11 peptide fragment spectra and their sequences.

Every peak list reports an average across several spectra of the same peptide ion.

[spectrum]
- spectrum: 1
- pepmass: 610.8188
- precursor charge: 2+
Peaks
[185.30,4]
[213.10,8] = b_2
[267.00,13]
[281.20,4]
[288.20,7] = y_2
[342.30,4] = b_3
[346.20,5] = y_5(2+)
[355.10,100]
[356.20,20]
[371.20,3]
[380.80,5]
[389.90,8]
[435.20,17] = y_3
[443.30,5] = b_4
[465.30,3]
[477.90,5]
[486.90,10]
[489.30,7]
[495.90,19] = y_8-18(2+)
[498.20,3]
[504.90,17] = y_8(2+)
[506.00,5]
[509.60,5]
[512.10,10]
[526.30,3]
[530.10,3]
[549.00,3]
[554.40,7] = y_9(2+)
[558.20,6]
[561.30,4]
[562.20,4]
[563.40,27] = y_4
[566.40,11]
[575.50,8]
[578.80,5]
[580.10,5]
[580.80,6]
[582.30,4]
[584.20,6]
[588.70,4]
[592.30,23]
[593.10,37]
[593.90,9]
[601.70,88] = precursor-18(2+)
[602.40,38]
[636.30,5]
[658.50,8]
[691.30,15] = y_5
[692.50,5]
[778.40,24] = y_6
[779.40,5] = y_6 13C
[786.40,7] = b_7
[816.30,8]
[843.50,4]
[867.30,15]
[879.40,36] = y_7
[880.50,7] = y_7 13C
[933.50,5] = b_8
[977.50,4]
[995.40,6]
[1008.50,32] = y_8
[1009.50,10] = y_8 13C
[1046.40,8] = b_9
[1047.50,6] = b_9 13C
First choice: LVETSQQM(+15.99)IR
Estimated confidence: very strong
Other possibilities: none
Formula: C50H89N15O18S; Protein match: RQC trigger complex helicase rqt2 (rqt2, O60072); Species: Schizosaccharomyces pombe

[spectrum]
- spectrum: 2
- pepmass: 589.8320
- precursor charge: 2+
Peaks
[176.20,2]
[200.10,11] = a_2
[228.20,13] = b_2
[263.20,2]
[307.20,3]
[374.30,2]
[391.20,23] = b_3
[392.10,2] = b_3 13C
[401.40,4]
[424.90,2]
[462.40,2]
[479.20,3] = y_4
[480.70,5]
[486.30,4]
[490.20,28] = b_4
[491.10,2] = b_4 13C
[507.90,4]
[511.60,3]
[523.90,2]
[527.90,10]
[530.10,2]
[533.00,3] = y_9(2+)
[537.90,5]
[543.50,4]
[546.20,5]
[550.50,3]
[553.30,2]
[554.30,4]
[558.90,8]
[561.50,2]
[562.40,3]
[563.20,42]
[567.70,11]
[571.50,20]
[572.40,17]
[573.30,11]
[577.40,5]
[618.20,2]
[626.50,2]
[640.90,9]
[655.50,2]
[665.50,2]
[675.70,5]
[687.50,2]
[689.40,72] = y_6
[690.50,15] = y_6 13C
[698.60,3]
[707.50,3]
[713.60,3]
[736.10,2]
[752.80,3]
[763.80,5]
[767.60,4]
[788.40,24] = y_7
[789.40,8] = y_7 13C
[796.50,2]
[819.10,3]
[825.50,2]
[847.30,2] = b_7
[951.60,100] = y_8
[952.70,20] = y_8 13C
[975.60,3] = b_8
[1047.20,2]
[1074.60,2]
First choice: NIYVPIFQGK
Estimated confidence: very strong
Other possibilities: none
Formula: C57H87N13O14; Protein match: Hydroxamate-type ferrichrome siderophore peptide synthetase (sib1, Q9P7T1); Species: Schizosaccharomyces pombe

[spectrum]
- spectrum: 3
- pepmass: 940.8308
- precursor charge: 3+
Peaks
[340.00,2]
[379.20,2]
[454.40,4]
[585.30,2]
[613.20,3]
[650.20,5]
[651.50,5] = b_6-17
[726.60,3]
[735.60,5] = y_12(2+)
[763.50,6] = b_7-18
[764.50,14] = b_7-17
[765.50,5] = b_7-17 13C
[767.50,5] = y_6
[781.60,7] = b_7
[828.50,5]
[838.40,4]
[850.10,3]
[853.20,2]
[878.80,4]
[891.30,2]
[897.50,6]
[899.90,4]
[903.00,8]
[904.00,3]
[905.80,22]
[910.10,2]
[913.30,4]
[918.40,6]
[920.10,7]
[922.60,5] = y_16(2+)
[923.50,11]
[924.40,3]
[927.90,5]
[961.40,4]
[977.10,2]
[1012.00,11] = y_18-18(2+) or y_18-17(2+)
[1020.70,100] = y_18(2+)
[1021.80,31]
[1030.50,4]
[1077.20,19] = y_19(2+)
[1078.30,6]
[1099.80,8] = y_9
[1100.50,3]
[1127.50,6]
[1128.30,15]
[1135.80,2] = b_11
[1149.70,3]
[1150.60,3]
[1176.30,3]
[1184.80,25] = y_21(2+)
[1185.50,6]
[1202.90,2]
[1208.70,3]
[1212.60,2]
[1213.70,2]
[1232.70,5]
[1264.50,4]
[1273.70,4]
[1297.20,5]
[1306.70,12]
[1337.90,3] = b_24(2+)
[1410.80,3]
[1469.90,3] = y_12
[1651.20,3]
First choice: LPELNTIPVASTDEQLFNAHQLLEK
Estimated confidence: very strong
Other possibilities: none
Formula: C126H202N32O41; Protein match: Spindle pole body protein ppc89 (ppc89, Q10218); Species: Schizosaccharomyces pombe

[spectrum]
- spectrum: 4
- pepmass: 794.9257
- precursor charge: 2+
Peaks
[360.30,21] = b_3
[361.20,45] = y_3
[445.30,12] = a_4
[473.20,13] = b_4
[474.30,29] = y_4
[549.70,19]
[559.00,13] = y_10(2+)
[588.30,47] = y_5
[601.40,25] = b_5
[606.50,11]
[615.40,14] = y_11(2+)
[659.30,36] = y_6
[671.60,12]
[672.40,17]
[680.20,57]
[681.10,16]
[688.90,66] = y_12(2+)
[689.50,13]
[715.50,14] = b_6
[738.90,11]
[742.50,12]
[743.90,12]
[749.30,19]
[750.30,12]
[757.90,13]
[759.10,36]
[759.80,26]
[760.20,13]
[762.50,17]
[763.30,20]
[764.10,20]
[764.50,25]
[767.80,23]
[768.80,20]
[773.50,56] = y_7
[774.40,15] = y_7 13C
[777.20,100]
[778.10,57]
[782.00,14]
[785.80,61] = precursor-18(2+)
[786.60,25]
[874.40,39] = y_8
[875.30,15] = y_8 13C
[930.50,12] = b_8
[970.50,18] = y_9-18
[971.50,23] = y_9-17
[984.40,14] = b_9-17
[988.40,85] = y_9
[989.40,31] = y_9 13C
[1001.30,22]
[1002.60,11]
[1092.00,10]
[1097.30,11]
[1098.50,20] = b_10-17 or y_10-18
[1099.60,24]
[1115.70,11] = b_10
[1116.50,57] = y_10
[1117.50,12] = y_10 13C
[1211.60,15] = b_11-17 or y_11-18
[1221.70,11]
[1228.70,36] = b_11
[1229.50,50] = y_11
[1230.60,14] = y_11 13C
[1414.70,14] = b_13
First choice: LVFLQNTNANLGER
Estimated confidence: very strong
Other possibilities: none
Formula: C69H113N21O22; Protein match: Spindle assembly checkpoint component mad1 (mad1, P87169); Species: Schizosaccharomyces pombe

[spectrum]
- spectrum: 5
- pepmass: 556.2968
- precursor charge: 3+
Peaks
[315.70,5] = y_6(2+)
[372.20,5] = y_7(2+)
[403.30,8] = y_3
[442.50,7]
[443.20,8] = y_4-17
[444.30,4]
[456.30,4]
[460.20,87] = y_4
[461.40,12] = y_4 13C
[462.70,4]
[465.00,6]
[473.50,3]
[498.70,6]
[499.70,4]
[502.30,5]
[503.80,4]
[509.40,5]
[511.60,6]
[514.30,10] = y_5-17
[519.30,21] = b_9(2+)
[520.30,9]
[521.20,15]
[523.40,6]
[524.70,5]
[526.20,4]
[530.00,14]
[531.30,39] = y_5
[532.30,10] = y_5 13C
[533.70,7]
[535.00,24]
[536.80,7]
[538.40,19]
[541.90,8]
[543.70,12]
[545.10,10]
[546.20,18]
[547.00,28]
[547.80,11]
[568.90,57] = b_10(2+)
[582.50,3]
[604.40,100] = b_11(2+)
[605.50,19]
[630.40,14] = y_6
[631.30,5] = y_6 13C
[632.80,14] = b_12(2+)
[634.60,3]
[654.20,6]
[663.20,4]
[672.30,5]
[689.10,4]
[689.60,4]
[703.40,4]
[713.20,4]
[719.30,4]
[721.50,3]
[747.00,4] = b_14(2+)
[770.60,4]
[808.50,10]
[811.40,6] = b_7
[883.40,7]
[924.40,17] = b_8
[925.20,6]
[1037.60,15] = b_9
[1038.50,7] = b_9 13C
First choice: NPEELDLILVAGNNR
Estimated confidence: strong
Other possibilities: none
Formula: C71H119N21O25; Protein match: Putative alpha,alpha-trehalose-phosphate synthase [UDP-forming] 100 kDa subunit (SPAC22F8.05, Q9UUI7); Species: Schizosaccharomyces pombe

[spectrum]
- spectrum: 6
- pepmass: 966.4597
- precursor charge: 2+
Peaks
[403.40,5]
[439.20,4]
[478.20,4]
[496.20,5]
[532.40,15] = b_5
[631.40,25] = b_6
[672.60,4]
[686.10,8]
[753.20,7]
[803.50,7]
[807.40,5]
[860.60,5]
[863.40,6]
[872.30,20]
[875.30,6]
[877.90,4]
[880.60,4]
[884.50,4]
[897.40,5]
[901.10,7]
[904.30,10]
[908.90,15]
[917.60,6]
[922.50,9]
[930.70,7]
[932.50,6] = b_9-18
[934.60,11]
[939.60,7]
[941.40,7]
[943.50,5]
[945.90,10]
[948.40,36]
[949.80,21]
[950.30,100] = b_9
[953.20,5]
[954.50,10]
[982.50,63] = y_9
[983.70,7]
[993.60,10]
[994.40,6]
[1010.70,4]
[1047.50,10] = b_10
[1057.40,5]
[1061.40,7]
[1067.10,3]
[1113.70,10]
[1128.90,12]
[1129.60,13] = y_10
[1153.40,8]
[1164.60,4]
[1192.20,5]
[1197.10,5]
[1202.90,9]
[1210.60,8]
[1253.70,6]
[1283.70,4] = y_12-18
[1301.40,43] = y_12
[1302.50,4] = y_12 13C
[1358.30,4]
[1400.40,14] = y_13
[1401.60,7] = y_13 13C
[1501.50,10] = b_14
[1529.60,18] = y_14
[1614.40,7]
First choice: SSEVEVGDFPPEDILEGL
Estimated confidence: strong
Other possibilities: none
Formula: C85H130N18O33; Protein match: Cell polarity protein alp11 (alp11, Q10235); Species: Schizosaccharomyces pombe

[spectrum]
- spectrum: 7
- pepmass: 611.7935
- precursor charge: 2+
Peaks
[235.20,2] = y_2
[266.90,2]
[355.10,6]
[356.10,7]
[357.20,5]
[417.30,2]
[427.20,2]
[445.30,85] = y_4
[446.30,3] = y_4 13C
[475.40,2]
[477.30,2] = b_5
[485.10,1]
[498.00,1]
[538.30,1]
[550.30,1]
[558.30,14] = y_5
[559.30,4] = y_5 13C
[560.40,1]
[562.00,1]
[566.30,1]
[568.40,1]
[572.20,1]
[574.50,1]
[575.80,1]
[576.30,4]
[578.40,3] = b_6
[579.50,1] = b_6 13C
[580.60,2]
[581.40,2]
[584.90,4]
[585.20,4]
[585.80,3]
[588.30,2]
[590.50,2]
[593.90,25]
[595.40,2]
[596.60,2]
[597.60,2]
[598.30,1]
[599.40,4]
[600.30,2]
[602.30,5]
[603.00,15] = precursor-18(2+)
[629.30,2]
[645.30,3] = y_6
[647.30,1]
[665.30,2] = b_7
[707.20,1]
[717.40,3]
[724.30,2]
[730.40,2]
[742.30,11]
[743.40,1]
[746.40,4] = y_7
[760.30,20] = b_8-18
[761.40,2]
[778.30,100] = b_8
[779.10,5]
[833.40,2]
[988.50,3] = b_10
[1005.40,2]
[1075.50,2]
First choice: SSQSSTSIPLSE
Estimated confidence: very strong
Other possibilities: none
Formula: C49H83N13O23; Protein match: Uncharacterized oxidoreductase C26H5.09c (SPAC26H5.09c, O13991); Species: Schizosaccharomyces pombe

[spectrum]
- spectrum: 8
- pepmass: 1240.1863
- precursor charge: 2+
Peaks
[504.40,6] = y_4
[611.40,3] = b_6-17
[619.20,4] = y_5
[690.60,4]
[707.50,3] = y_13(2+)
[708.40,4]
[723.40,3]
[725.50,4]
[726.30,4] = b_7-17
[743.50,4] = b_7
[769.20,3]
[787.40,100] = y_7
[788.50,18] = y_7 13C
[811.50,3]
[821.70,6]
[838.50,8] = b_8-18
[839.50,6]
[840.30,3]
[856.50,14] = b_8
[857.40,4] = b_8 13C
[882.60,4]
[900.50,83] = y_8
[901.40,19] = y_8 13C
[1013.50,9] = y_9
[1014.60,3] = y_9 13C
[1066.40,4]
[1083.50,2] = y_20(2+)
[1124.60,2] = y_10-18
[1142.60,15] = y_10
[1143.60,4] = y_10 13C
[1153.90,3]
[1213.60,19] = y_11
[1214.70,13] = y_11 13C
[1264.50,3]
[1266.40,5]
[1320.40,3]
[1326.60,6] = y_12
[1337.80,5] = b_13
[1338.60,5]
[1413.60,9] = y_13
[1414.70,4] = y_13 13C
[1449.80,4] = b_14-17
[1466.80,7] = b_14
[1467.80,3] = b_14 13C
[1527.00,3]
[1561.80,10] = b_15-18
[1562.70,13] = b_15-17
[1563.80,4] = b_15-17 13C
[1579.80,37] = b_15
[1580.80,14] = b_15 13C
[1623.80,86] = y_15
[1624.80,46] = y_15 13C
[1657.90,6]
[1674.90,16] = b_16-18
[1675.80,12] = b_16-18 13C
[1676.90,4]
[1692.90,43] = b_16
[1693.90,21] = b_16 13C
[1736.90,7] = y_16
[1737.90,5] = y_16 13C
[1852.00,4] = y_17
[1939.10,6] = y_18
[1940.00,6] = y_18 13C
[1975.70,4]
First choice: SLINLSDIPLSIAEILPADESLR
Estimated confidence: very strong
Other possibilities: none
Formula: C110H187N27O37; Protein match: U3 small nucleolar RNA-associated protein 22 (utp22, O94676); Species: Schizosaccharomyces pombe

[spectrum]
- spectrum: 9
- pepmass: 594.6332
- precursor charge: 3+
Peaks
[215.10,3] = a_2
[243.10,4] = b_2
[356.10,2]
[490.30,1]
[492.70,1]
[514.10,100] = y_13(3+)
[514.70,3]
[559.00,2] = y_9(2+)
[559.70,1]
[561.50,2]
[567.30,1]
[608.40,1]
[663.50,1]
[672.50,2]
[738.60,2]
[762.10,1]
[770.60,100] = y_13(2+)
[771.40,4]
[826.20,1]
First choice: LEPVQVHM(+15.99)QDVQNTK
Estimated confidence: strong
Other possibilities: none
Formula: C75H124N22O26S; Protein match: 3'(2'),5'-bisphosphate nucleotidase (tol1, O94505); Species: Schizosaccharomyces pombe

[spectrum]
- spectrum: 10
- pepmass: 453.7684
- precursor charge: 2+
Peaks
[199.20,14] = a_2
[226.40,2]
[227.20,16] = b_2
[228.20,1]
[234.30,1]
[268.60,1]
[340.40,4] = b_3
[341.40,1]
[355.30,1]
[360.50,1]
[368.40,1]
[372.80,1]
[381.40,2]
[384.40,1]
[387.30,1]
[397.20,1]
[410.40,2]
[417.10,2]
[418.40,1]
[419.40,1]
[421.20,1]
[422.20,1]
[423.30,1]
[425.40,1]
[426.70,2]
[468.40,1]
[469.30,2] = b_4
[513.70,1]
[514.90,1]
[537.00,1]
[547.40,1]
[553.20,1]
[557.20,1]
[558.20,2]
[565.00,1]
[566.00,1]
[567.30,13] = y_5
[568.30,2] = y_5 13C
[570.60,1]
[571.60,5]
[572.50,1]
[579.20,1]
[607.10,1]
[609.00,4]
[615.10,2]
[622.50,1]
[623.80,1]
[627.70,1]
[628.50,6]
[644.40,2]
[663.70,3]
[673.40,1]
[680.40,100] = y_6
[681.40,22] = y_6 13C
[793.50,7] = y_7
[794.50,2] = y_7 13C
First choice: ILLEGFSK
Estimated confidence: very strong
Other possibilities: none
Formula: C43H71N9O12; Protein match: Hydroxamate-type ferrichrome siderophore peptide synthetase (sib1, Q9P7T1); Species: Schizosaccharomyces pombe

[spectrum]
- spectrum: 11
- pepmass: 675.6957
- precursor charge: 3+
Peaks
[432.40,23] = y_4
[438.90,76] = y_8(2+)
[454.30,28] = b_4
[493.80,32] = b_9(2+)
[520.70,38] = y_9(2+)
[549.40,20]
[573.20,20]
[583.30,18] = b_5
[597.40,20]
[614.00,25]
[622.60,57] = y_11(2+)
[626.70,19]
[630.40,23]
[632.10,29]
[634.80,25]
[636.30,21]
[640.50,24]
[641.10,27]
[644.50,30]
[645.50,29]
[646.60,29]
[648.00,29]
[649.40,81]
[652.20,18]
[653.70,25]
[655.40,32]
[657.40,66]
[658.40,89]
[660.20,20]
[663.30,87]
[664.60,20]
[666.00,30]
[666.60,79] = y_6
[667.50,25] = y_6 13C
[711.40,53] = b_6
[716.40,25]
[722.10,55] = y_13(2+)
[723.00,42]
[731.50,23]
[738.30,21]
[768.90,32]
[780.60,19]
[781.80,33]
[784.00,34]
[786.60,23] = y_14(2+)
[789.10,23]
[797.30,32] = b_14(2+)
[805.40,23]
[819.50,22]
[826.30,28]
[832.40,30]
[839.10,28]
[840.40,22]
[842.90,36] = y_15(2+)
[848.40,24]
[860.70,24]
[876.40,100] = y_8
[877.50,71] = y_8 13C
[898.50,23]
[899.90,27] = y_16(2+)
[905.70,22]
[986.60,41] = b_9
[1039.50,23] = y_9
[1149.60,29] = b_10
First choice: INILEQAGM(+15.99)YPIAYLTAK
Estimated confidence: very strong
Other possibilities: none
Formula: C93H149N21O27S; Protein match: Putative coatomer subunit alpha (SPBPJ4664.04, Q96WV5); Species: Schizosaccharomyces pombe

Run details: The sample under study is from Schizosaccharomyces pombe. Spectra were acquired by CID fragmentation. Low-resolution MS/MS; allow 0.5 m/z on fragment masses.